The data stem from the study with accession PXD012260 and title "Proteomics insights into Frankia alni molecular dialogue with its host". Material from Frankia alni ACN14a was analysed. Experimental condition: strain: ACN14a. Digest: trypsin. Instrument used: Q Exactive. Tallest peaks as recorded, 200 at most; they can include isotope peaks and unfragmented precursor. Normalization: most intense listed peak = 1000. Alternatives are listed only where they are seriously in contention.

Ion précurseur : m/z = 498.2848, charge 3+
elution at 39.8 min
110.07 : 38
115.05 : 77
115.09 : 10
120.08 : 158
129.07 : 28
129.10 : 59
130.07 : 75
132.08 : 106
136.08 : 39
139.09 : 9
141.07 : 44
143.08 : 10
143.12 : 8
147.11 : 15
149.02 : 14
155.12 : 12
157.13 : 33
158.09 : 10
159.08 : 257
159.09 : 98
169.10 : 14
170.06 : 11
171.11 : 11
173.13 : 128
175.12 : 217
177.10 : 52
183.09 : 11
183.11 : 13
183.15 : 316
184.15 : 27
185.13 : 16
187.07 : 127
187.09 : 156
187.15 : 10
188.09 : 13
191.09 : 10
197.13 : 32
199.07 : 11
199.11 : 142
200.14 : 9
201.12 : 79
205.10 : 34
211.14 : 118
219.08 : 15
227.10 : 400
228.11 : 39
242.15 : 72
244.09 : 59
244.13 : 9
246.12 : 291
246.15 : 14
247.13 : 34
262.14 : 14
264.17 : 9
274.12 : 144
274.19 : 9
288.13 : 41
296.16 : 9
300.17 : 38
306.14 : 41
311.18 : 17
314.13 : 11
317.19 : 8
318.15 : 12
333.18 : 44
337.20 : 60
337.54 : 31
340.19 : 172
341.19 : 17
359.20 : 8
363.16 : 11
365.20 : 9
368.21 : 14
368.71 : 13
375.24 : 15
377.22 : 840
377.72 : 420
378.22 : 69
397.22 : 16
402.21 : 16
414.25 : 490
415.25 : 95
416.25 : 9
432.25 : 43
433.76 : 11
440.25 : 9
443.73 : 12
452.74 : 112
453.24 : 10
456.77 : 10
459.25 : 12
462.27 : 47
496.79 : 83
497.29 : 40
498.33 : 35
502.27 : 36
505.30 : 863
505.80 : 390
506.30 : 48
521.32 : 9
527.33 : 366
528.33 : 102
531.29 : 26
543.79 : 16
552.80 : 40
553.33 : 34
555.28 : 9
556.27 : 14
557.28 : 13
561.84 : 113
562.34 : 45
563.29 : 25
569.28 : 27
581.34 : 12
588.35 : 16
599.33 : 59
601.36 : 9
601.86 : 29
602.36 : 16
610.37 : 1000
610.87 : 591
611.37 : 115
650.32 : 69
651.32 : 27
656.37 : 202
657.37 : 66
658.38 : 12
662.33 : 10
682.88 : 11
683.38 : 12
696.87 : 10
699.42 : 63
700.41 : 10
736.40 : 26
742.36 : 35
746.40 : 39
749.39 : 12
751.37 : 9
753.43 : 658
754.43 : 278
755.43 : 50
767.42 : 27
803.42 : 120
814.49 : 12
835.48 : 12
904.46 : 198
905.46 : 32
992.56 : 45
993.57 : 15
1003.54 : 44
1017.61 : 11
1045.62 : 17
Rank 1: SWPLPGRPQVTVR (very strong, 99%)
PTMs: none | Chemical formula: C68H109N21O17 | Calculated monoisotopic mass: 1491.8310 Da | Cleavages seen: 8 of 12 | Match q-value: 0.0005 | Protein match: Acyltransferase (FRAAL3756, Q0RJB3) | Residues: 152-164 | Organism: Frankia alni | Residues the ladder does not order: S1-W2, G6-R7, P8-V10
What each peak is:
610.37	y_11++
505.30	y_9++
610.87	y_11++ isotope
505.80	y_9++ isotope
246.12	a_2
175.12	y_1
274.12	b_2
611.37	y_11++ 2nd isotope
561.84	y_10++
159.09	W immonium
699.42	y_6
506.30	y_9++ 2nd isotope
992.56	y_9-NH3
562.34	y_10++ isotope
553.33	y_10-NH3++
247.13	a_2 isotope
601.86	y_11-NH3++
311.18	internal PGR
375.24	y_3
993.57	y_9-NH3 isotope
158.09	y_1-NH3
456.77	y_8++
601.36	y_11-H2O++
274.19	y_2
Looks chimeric with: DAGFTVTGFHSTVR [z=3] - b_2 187.07, b_3 244.09, y_4 462.27, y_5 599.33, y_6 746.40, y_7 803.42, y_8 904.46, y_9 1003.54